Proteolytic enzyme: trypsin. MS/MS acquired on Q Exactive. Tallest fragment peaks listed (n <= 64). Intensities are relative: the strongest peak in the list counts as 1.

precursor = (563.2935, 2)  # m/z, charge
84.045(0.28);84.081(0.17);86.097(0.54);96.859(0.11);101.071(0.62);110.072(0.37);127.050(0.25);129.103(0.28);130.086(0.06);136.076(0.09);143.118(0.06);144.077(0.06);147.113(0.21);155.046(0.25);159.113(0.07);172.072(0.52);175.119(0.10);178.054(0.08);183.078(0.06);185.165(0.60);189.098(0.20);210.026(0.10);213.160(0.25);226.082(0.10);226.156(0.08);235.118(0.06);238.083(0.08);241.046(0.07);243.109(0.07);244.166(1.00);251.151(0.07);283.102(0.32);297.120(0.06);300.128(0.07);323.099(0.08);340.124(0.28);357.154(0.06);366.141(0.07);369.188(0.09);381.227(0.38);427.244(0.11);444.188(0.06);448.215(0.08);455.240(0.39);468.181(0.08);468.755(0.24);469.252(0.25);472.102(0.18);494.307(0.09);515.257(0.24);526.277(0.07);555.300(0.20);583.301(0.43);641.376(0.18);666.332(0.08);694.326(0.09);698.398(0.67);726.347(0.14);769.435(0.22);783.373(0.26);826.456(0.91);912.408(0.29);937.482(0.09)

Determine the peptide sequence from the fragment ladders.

The neutral mass calculated from the precursor m/z 563.2935 and charge 2+ is 1124.572 Da.

Reading from the C-terminal end, the y series starts at water plus a proton (19.018):
y1 147.113: +128.095 = K
y2 244.166: +97.053 = P
y3 381.227: +137.061 = H
y4 494.307: +113.080 = L/I
y5 641.376: +147.069 = F
y6 698.398: +57.022 = G
y7 769.435: +71.037 = A
y8 826.456: +57.021 = G
Last y -> MH+ (whole peptide): 299.12 = an open gap

b ions in order from the N-terminus, measured from a proton (1.007):
b2 172.072: +171.065 = possibly G + N
b3 300.128: +128.056 = Q
b4 357.154: +57.026 = G

That gives [gap 171.065]QGAGFLHPK; these steps do not settle the rest. L stands for leucine or isoleucine, which have the same mass.

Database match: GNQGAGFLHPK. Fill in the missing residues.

171.065 = GN (calculated 171.064)
Its calculated mass is 1124.573 Da, and the precursor gives 1124.572.

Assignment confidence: almost certain
Identified fragments: 84.045 imm Q-NH3, 84.081 imm K-NH3, 86.097 imm L/I, 101.071 imm Q, 110.072 imm H, 129.103 y1-H2O, 130.086 y1-NH3, 144.077 a2, 147.113 y1, 155.046 b2-NH3, 172.072 b2, 226.156 y2-H2O, 235.118 int HP, 243.109 int NQ, 244.166 y2, 251.151 int LH, 283.102 b3-NH3, 300.128 b3, 340.124 b4-NH3, 357.154 b4, 381.227 y3, 455.240 int GFLH, 468.181 b6-NH3, 469.252 y9-NH3 2+, 494.307 y4, 641.376 y5, 698.398 y6, 769.435 y7, 826.456 y8, 937.482 y9-NH3